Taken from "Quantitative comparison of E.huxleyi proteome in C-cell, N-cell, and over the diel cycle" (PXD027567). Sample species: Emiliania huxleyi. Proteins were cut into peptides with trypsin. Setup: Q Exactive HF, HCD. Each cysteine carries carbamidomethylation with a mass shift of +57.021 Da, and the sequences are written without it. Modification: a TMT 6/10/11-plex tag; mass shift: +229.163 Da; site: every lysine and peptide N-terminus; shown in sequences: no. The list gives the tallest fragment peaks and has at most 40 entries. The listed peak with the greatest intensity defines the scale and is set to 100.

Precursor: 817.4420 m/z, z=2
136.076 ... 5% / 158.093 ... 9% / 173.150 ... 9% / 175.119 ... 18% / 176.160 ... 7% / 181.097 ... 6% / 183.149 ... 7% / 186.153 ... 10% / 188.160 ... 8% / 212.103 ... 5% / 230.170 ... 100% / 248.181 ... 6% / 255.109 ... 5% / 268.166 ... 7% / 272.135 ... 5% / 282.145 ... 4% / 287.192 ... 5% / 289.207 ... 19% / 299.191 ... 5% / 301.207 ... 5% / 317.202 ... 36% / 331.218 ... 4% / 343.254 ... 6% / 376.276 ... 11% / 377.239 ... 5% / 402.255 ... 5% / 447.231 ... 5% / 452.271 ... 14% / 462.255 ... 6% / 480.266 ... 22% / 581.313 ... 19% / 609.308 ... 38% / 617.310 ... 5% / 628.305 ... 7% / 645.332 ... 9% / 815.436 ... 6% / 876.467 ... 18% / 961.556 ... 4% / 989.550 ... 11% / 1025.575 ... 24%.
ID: SYEPLGLPTTGNR
Posterior probability: 0.99
Not ruled out: none close
Modifications: only the fixed ones
Elemental formula: C69[13C]4H117N18[15N]O23
Neutral mass: 1632.869 Da
Assigned peaks:
| m/z | ion |
|---|---|
| 136.076 | Y immonium |
| 158.093 | y1-NH3 |
| 175.119 | y1 |
| 230.170 | cleaved tag |
| 268.166 | internal PLG |
| 272.135 | y2-NH3 |
| 289.207 | a1 |
| 317.202 | b1 |
| 447.231 | y4 |
| 452.271 | a2 |
| 462.255 | b2-H2O |
| 480.266 | b2 |
| 581.313 | a3 |
| 609.308 | b3 |
| 628.305 | y6-NH3 |
| 645.332 | y6 |
| 815.436 | y8 |
| 876.467 | b6 |
| 961.556 | a7 |
| 989.550 | b7 |
| 1025.575 | y10 |